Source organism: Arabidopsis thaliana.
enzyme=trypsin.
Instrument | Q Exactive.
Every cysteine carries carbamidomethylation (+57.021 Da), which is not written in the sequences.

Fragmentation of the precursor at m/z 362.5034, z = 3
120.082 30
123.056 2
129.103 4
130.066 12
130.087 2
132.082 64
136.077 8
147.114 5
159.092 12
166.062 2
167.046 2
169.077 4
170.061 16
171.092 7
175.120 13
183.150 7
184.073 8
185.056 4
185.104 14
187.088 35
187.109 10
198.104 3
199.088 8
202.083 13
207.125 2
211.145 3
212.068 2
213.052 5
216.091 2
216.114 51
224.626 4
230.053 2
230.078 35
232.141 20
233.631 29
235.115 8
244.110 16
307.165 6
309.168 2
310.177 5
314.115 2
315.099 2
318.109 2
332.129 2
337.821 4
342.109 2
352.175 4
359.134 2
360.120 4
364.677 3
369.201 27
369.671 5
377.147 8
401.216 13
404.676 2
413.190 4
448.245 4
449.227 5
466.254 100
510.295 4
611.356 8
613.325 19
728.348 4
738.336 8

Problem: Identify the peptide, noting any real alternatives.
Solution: GWNDFPHGR - secure, 99%

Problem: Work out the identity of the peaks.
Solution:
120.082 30 imm(F)
123.056 2 unknown
129.103 4 unknown
130.066 12 unknown
130.087 2 unknown
132.082 64 unknown
136.077 8 unknown
147.114 5 unknown
159.092 12 imm(W)
166.062 2 unknown
167.046 2 unknown
169.077 4 unknown
170.061 16 unknown
171.092 7 unknown
175.120 13 y1
183.150 7 unknown
184.073 8 unknown
185.056 4 unknown
185.104 14 y3 2+
187.088 35 unknown
187.109 10 unknown
198.104 3 unknown
199.088 8 unknown
202.083 13 int ND-CO
207.125 2 unknown
211.145 3 unknown
212.068 2 unknown
213.052 5 unknown
216.091 2 unknown
216.114 51 a2
224.626 4 unknown
230.053 2 unknown
230.078 35 int ND
232.141 20 y2
233.631 29 y4 2+
235.115 8 unknown
244.110 16 b2
307.165 6 y5 2+
309.168 2 unknown
310.177 5 unknown
314.115 2 unknown
315.099 2 unknown
318.109 2 unknown
332.129 2 unknown
337.821 4 unknown
342.109 2 unknown
352.175 4 y3-NH3
359.134 2 unknown
360.120 4 unknown
364.677 3 y6 2+
369.201 27 y3
369.671 5 unknown
377.147 8 int NDF
401.216 13 unknown
404.676 2 unknown
413.190 4 y7-NH3 2+
448.245 4 y4-H2O
449.227 5 y4-NH3
466.254 100 y4
510.295 4 unknown
611.356 8 unknown
613.325 19 y5
728.348 4 y6
738.336 8 unknown

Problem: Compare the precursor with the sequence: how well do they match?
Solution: Theoretical m/z = 362.5019, thus error = +4.1 ppm.

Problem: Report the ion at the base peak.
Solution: You are looking at y4 at m/z 466.254, which corresponds to the last 4 residues (PHGR), charge 1+.

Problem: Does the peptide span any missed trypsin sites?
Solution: None present.